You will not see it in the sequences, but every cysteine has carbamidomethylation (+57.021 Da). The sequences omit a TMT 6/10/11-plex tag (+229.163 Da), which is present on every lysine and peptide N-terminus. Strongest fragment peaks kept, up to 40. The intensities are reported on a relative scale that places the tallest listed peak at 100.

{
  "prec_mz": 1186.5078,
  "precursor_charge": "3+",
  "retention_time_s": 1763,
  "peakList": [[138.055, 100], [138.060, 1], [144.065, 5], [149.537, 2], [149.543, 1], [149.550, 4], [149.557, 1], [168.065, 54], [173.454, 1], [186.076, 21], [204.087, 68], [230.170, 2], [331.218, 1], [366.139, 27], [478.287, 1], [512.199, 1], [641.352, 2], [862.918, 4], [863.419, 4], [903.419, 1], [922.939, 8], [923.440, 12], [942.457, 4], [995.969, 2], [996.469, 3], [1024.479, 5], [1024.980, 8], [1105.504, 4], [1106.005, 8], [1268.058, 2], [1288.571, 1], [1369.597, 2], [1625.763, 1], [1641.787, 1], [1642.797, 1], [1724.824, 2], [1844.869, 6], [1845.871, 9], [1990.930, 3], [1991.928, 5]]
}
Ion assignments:
| m/z | ion |
|---|---|
| 331.218 | b1 |
| 478.287 | b2 |
| 641.352 | b3 |
| 942.457 | b5 |
| 138.055 | oxonium HexNAc fragment |
| 144.065 | oxonium HexNAc fragment |
| 168.065 | oxonium HexNAc-2H2O |
| 186.076 | oxonium HexNAc-H2O |
| 204.087 | oxonium HexNAc |
| 366.139 | oxonium HexHexNAc |
| 512.199 | oxonium HexHexNAcFuc |
| 922.939 | Y1^2 |
| 995.969 | Y1+Fuc^2 |
| 1024.479 | Y2^2 |
| 1105.504 | Y3^2 |
| 1641.787 | Y0 |
| 1844.869 | Y1 |
| 1990.930 | Y1+Fuc |
| 230.170 | intact tag |
| 923.440 | Y1^2+i |
| 996.469 | Y1+Fuc^2+i |
| 1024.980 | Y2^2+i |
| 1106.005 | Y3^2+i |
| 1642.797 | Y0+i |
| 1845.871 | Y1+i |
| 1991.928 | Y1+Fuc+i |
Putative peptide: TFYWDFYTNR plus an N-glycan near 1915 Da; its composition is open, taking the precursor as the M+1 isotope peak
Assignment confidence: 90%
Alternative assignments: none found

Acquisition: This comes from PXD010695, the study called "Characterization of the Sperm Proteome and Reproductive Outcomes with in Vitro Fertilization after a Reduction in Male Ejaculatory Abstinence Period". The sample was obtained from Homo sapiens. Protease for the digest: trypsin. Precursors were fragmented using HCD; instrument: Orbitrap Fusion.